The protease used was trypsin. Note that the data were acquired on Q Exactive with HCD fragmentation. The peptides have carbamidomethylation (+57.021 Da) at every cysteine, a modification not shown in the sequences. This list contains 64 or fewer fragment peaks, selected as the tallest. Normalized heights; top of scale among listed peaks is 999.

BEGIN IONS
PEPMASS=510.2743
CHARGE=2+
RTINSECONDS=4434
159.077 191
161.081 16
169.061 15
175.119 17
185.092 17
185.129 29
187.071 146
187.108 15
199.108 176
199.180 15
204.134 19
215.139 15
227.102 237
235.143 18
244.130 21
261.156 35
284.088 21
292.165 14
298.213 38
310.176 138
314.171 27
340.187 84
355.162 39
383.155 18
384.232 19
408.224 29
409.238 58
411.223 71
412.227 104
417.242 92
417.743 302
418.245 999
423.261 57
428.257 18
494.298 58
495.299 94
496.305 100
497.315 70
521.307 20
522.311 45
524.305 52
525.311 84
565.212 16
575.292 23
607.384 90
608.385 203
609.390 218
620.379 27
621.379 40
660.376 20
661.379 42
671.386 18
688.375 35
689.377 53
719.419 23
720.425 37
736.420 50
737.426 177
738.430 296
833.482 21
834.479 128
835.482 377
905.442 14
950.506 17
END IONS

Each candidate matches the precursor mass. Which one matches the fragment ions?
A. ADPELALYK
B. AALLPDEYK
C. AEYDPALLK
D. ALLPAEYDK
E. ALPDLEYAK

Select A (ADPELALYK). Matching the b and y ions to the spectrum gives 8 for A, 1 for B, 0 for C, 2 for D and 1 for E.

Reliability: 99%
Labelled peaks: {"a2": 159.077, "b2": 187.071, "y2": 310.176, "y7 2+": 417.242, "y5": 607.384, "y4": 494.298, "y3": 423.261, "y6": 736.420, "y7": 833.482, "b2-H2O": 169.061, "y2-H2O": 292.165}